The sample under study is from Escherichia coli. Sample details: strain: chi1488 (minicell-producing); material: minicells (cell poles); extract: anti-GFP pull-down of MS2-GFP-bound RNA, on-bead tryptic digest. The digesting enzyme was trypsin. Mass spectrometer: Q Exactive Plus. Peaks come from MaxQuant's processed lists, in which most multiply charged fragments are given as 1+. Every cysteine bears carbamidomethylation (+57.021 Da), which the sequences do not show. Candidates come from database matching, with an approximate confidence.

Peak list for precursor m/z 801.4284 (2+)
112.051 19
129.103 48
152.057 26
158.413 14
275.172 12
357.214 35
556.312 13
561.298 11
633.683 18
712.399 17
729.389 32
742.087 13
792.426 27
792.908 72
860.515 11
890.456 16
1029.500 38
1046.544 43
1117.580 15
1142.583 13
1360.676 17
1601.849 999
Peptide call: KLDQAGVSELATNQK
Match probability: 99%
Modified residues: none
Mass error: +0.1 ppm
Matched intensity: 88%
Bond coverage: 7 of 14
Source protein: tRNA (guanine-N(1)-)-methyltransferase (trmD, P0A875)
Protein positions: 93-107
Organism: Escherichia coli
Measured neutral mass: 1600.842 Da
Residues the ladder does not order: K1-L2, G6-V7, S8-L10, A11-N13, Q14-K15
Annotation:
112.051 19 n/a
129.103 48 y1-H2O
152.057 26 n/a
158.413 14 n/a
275.172 12 y2
357.214 35 b3
556.312 13 b5
561.298 11 y5
633.683 18 n/a
712.399 17 b7
729.389 32 n/a
742.087 13 n/a
792.426 27 precursor-H2O++
792.908 72 precursor-NH3++
860.515 11 n/a
890.456 16 y8
1029.500 38 n/a
1046.544 43 y10
1117.580 15 y11
1142.583 13 n/a
1360.676 17 y13
1601.849 999 precursor